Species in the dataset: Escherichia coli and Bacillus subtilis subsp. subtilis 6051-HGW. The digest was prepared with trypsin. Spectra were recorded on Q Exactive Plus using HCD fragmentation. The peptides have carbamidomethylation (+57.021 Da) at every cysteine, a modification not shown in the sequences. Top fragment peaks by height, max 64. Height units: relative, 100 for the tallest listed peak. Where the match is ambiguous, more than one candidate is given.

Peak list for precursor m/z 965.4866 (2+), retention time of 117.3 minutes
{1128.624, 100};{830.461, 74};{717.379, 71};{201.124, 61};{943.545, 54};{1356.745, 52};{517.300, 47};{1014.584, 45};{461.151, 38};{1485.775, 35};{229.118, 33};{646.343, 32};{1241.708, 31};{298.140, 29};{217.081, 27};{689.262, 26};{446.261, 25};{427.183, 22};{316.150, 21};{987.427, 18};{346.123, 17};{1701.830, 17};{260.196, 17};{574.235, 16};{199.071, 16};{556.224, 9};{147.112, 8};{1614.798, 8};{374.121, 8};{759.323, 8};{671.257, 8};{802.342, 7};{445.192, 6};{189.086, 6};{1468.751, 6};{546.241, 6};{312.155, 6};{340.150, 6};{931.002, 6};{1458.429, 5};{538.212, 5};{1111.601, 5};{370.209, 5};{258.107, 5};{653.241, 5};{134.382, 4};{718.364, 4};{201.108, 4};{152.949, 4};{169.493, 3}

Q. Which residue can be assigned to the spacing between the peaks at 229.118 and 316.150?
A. Gap of 87.032 observed, consistent with residue mass 87.032 for serine (S).

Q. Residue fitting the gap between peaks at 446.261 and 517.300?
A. The interval measures 71.039 and matches alanine (A), residue mass 71.037.

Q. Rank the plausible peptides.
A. DLSEEDINALLAEAGELK
Reliability: 99%

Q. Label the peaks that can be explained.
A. {"147.11": "y(1)", "189.09": "int SE-CO", "199.07": "int SE-H2O", "201.12": "a(2)", "217.08": "int SE", "229.12": "b(2)", "258.11": "int EAG", "260.20": "y(2)", "298.14": "b(3)-H2O", "316.15": "b(3)", "346.12": "int SEE", "374.12": "int EED", "427.18": "b(4)-H2O", "445.19": "b(4)", "446.26": "y(4)", "461.15": "int SEED", "517.30": "y(5)", "546.24": "a(5)", "556.22": "b(5)-H2O", "574.24": "b(5)", "646.34": "y(6)", "671.26": "b(6)-H2O", "689.26": "b(6)", "717.38": "y(7)", "802.34": "b(7)", "830.46": "y(8)", "943.55": "y(9)", "987.43": "b(9)", "1014.58": "y(10)", "1111.60": "y(11)-NH3", "1128.62": "y(11)", "1241.71": "y(12)", "1356.75": "y(13)", "1468.75": "y(14)-NH3", "1485.78": "y(14)"}

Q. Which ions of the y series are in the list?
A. y1, y2, y4, y5, y6, y7, y8, y9, y10, y11, y12, y13 and y14.

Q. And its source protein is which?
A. Ornithine carbamoyltransferase (argF, P18186, Bacillus subtilis), residues 19 to 36.

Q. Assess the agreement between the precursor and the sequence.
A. The calculated m/z comes out at 965.4862, for an error of +0.4 ppm.

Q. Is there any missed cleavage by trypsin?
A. No missed cleavages.